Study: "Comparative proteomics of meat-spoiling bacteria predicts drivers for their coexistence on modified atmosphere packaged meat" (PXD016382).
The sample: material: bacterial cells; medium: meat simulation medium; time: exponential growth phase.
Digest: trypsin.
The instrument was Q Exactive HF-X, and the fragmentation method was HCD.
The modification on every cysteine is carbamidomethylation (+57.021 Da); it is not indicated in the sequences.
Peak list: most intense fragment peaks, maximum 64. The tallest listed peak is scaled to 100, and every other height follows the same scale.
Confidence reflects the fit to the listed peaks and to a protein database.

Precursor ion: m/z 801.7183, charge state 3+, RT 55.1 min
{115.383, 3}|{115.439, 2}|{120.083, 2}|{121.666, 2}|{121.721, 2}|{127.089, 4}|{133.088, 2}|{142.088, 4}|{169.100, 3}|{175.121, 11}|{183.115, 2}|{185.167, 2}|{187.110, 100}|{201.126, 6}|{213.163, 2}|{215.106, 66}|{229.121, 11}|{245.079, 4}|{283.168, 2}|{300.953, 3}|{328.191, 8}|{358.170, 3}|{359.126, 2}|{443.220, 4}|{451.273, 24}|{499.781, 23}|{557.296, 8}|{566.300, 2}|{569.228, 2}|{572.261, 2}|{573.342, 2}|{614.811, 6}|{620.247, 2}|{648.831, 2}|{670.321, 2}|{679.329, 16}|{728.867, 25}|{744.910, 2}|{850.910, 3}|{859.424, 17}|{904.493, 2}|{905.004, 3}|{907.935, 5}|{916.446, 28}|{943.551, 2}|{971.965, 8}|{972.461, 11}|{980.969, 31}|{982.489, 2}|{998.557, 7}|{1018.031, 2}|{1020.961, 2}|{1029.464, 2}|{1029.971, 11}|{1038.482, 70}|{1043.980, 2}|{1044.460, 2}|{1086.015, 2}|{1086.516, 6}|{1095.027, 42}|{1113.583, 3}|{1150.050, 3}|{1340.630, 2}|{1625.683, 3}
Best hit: DVLDENNFVEDDYRIDYLR, probability 99%
Modifications: none
Matched intensity: 90%
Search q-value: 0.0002
Precursor neutral mass: 2402.133 Da
Stretches of unproven order: D1-V2, N7-F8, Y13-I15, Y17-L18
Interpreted peaks:
{115.383, 3} (none)|{115.439, 2} (none)|{120.083, 2} (imm. F)|{121.666, 2} (none)|{121.721, 2} (none)|{127.089, 4} (none)|{133.088, 2} (none)|{142.088, 4} (none)|{169.100, 3} (none)|{175.121, 11} (y1)|{183.115, 2} (none)|{185.167, 2} (internal-VL-CO)|{187.110, 100} (a2)|{201.126, 6} (internal-LD-CO)|{213.163, 2} (internal-VL)|{215.106, 66} (b2)|{229.121, 11} (internal-LD)|{245.079, 4} (internal-DE)|{283.168, 2} (none)|{300.953, 3} (none)|{328.191, 8} (b3)|{358.170, 3} (none)|{359.126, 2} (internal-DEN)|{443.220, 4} (b4)|{451.273, 24} (y3)|{499.781, 23} (y7++)|{557.296, 8} (y8++)|{566.300, 2} (y4)|{569.228, 2} (none)|{572.261, 2} (b5)|{573.342, 2} (none)|{614.811, 6} (y9++)|{620.247, 2} (none)|{648.831, 2} (none)|{670.321, 2} (y10-H2O++)|{679.329, 16} (y10++)|{728.867, 25} (y11++)|{744.910, 2} (none)|{850.910, 3} (y13-NH3++)|{859.424, 17} (y13++)|{904.493, 2} (none)|{905.004, 3} (none)|{907.935, 5} (y14-NH3++)|{916.446, 28} (y14++)|{943.551, 2} (none)|{971.965, 8} (y15-H2O++)|{972.461, 11} (y15-NH3++)|{980.969, 31} (y15++)|{982.489, 2} (none)|{998.557, 7} (y7)|{1018.031, 2} (none)|{1020.961, 2} (none)|{1029.464, 2} (b9-NH3)|{1029.971, 11} (y16-NH3++)|{1038.482, 70} (y16++)|{1043.980, 2} (none)|{1044.460, 2} (none)|{1086.015, 2} (y17-H2O++)|{1086.516, 6} (y17-NH3++)|{1095.027, 42} (y17++)|{1113.583, 3} (y8)|{1150.050, 3} (none)|{1340.630, 2} (y10-NH3)|{1625.683, 3} (none)